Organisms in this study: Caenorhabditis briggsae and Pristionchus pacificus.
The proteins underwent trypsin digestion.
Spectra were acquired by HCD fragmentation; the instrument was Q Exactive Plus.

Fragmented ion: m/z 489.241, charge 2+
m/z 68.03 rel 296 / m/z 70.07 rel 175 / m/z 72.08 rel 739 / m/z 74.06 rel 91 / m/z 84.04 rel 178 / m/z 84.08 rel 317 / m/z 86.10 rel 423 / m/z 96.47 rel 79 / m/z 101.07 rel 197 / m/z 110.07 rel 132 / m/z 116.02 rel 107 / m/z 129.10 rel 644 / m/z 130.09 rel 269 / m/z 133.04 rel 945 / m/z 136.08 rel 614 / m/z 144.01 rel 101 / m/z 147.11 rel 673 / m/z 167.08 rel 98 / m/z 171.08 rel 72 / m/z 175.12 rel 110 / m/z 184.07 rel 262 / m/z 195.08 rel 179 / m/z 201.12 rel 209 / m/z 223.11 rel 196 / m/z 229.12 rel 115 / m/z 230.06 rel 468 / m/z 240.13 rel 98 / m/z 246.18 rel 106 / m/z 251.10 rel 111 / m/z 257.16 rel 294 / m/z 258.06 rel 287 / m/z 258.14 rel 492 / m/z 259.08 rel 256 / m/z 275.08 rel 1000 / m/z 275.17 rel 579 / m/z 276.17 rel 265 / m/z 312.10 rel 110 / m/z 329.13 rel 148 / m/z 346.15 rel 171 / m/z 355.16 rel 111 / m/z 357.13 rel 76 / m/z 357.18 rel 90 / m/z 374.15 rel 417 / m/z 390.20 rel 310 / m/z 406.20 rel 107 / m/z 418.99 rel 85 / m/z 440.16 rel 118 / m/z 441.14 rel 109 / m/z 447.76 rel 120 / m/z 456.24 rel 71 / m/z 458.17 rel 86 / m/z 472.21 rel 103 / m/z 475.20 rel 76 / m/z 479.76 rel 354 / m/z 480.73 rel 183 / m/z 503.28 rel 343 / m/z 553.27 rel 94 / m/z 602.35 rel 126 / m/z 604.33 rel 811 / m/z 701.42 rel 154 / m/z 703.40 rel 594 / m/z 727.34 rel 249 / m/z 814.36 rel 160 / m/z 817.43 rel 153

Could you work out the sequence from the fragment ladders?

The precursor at m/z 489.241 with charge 2+ has a neutral mass of 976.467 Da.

The y ladder begins at 19.018 (water plus a proton) and is read from the C-terminus:
y1 147.11: +128.09 = K
y2 275.17: +128.06 = Q
y3 390.20: +115.03 = D
y4 503.28: +113.08 = L/I
y5 604.33: +101.05 = T
y6 703.40: +99.07 = V
y7 817.43: +114.03 = N
Difference between MH+ and the last y ion: 160.04 = C(+57.02)

b series | from N-terminus | start H+ (1.007):
b2 275.08: +274.07 = possibly C(+57.02) + N (order not shown)
b3 374.15: +99.07 = V
b4 475.20: +101.05 = T

Matched peptide: C[+57.0215]NVTLDQK. Calculated mass: 976.465 Da. The mass differences alone cannot distinguish L from I.

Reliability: 99%
Assigned peaks:
147.11  y1
275.17  y2
390.20  y3
503.28  y4
604.33  y5
703.40  y6
817.43  y7
275.08  b2
374.15  b3
475.20  b4
129.10  y1-18
130.09  y1-17
257.16  y2-18
258.14  y2-17
258.06  b2-17
357.13  b3-17
458.17  b4-17
133.04  a1
346.15  a3
480.73  prec-17^2
201.12  internal-VT
229.12  internal-LD
357.18  internal-LDQ
72.08  V immonium
74.06  T immonium
84.04  Q-17 immonium
84.08  K-17 immonium
86.10  L/I immonium
101.07  Q immonium